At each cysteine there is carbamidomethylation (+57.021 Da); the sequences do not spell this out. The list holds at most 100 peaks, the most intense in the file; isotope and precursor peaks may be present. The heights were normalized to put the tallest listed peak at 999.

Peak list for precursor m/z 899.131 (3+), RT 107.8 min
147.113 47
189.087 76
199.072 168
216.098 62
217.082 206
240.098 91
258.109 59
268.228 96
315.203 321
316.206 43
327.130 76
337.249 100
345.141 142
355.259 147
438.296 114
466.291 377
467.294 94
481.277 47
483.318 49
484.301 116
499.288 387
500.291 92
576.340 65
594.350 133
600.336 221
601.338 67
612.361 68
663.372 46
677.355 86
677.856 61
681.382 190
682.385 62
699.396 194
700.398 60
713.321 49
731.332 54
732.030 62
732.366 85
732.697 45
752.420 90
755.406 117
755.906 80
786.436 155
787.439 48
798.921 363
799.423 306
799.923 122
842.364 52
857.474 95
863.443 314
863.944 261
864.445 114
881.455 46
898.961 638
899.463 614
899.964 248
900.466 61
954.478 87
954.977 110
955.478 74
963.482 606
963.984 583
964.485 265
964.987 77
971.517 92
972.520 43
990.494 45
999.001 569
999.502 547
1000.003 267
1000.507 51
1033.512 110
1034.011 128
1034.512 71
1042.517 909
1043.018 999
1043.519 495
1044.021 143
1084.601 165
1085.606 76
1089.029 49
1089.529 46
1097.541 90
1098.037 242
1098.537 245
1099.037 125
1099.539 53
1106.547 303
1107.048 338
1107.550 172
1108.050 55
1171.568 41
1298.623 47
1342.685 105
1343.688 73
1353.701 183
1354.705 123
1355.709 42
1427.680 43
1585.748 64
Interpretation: [+210.1984]-GSEQSAEAESRPGDLNASVTPSPAK
How sure: strong
Modified residues: myristoylation on the N-terminus
Formula: C115H191N31O43
Calculated monoisotopic mass: 2694.3712 Da
Bonds covered: 19 of 24
Taxon: Mus musculus
Observed mass: 2694.371 Da
Fragment ions: [(147.113, "y1"), (189.087, "int SE-CO"), (199.072, "int SE-H2O"), (216.098, "int QS"), (217.082, "int SE"), (240.098, "int EQ-H2O"), (258.109, "int EQ"), (268.228, "b1"), (315.203, "y3"), (316.206, "y3 isotope"), (327.130, "int SEQ-H2O"), (337.249, "b2-H2O"), (345.141, "int SEQ"), (355.259, "b2"), (466.291, "b3-H2O"), (467.294, "b3-H2O isotope"), (481.277, "y5-H2O"), (484.301, "b3"), (499.288, "y5"), (500.291, "y5 isotope"), (594.350, "b4-H2O"), (600.336, "y6"), (601.338, "y6 isotope"), (612.361, "b4"), (677.355, "y14(2+)"), (677.856, "y14(2+) isotope"), (681.382, "b5-H2O"), (682.385, "b5-H2O isotope"), (699.396, "b5"), (700.398, "b5 isotope"), (752.420, "b6-H2O"), (755.406, "y15(2+)"), (755.906, "y15(2+) isotope"), (786.436, "y8"), (787.439, "y8 isotope"), (798.921, "y16(2+)"), (799.423, "y16(2+) isotope"), (799.923, "y16(2+) 2nd isotope"), (857.474, "y9"), (863.443, "y17(2+)"), (863.944, "y17(2+) isotope"), (864.445, "y17(2+) 2nd isotope"), (881.455, "b7-H2O"), (963.482, "y19(2+)"), (963.984, "y19(2+) isotope"), (964.485, "y19(2+) 2nd isotope"), (964.987, "y19(2+) 3rd isotope"), (971.517, "y10"), (972.520, "y10 isotope"), (999.001, "b18(2+)"), (999.502, "b18(2+) isotope"), (1000.003, "b18(2+) 2nd isotope"), (1000.507, "b18(2+) 3rd isotope"), (1033.512, "y21-H2O(2+)"), (1034.011, "y21-H2O(2+) isotope"), (1034.512, "y21-H2O(2+) 2nd isotope"), (1042.517, "y21(2+)"), (1043.018, "y21(2+) isotope"), (1043.519, "y21(2+) 2nd isotope"), (1044.021, "y21(2+) 3rd isotope"), (1084.601, "y11"), (1085.606, "y11 isotope"), (1097.541, "y22-H2O(2+)"), (1098.037, "y22-NH3(2+)"), (1098.537, "y22-NH3(2+) isotope"), (1099.037, "y22-NH3(2+) 2nd isotope"), (1099.539, "y22-NH3(2+) 3rd isotope"), (1106.547, "y22(2+)"), (1107.048, "y22(2+) isotope"), (1107.550, "y22(2+) 2nd isotope"), (1108.050, "y22(2+) 3rd isotope"), (1342.685, "b11"), (1343.688, "b11 isotope"), (1353.701, "y14"), (1354.705, "y14 isotope"), (1355.709, "y14 2nd isotope")]

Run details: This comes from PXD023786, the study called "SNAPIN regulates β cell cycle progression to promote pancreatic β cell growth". The sample analysed here came from Mus musculus. Sample conditions: strain: Min6; material: pancreatic beta cell line cells; treatment: anti-Flag pull-down; extract: Flag immunoprecipitation eluate. The protease used was trypsin. How were the spectra acquired? On Orbitrap Fusion Lumos, using HCD.